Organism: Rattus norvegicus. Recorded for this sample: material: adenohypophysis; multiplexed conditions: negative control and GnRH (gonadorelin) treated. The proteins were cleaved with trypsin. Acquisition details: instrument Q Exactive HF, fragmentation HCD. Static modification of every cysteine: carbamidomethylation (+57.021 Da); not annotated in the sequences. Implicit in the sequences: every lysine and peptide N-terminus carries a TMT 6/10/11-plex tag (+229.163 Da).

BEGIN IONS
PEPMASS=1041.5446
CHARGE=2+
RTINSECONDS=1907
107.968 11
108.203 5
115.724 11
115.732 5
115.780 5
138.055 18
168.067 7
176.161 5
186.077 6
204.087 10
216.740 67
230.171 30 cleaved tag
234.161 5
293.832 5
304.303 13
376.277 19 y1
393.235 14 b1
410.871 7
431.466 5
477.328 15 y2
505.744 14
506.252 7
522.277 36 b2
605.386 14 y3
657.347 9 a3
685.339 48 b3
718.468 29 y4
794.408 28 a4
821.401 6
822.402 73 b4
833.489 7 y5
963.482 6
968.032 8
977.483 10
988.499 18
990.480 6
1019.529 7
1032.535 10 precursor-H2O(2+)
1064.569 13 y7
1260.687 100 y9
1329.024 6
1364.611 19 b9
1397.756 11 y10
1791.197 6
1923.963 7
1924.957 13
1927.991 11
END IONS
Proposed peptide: YEYHPVCADLQTK (high, 99%)
Mods: only the fixed ones | Calculated mass: 2081.0658 Da | Error: +4.3 ppm | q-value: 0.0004 | Organism: Rattus norvegicus | Observed mass: 2081.075 Da | Order not fixed by the main ion series: P5-V6, C7-A8